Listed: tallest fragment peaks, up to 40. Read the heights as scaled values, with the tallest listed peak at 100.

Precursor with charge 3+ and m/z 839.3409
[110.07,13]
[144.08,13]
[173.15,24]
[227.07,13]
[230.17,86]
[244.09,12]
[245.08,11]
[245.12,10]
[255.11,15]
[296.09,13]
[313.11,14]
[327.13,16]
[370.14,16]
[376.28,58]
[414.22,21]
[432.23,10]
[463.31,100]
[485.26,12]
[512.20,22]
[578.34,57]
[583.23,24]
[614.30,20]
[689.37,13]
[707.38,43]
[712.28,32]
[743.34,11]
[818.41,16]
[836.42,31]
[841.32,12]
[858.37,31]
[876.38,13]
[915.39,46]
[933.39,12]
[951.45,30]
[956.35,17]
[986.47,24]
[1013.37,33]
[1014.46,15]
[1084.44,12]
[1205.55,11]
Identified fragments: y1 at 376.28, y2 at 463.31, y3 at 578.34, y4 at 707.38, y5 at 836.42, y6 at 951.45, b2 at 512.20, b3 at 583.23, b4 at 712.28, b5 at 841.32, b6 at 956.35, b7 at 1013.37, y4-H2O at 689.37, y5-H2O at 818.41, y9-H3PO4 at 1205.55, b2-H3PO4 at 414.22, b3-H3PO4 at 485.26, b4-H3PO4 at 614.30, b5-H3PO4 at 743.34, b6-H3PO4 at 858.37, b7-H3PO4 at 915.39, b8-H3PO4 at 1014.46, int. ED-H2O at 227.07, int. QD at 244.09, int. ED at 245.08, intact tag at 230.17
Candidate peptides:
- [TMT6plex]-S[Phospho]DAEEDGVTGS[Phospho]QDEEDSK[TMT6plex] | probable
- [TMT6plex]-S[Phospho]DAEEDGVT[Phospho]GSQDEEDSK[TMT6plex] | unlikely
Molecular formula: C88[13C]8H154N22[15N]2O50P2
Theoretical neutral mass: 2514.9930 Da
Explained intensity: 79%
Source protein: Calnexin (Canx, P35564)
Protein positions: 553-570
Residues the ladder does not order: S1-D2, V8-Q12

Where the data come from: The analysed material came from Mus musculus. Sample conditions: strain: C57BL/6J; material: pancreatic islets.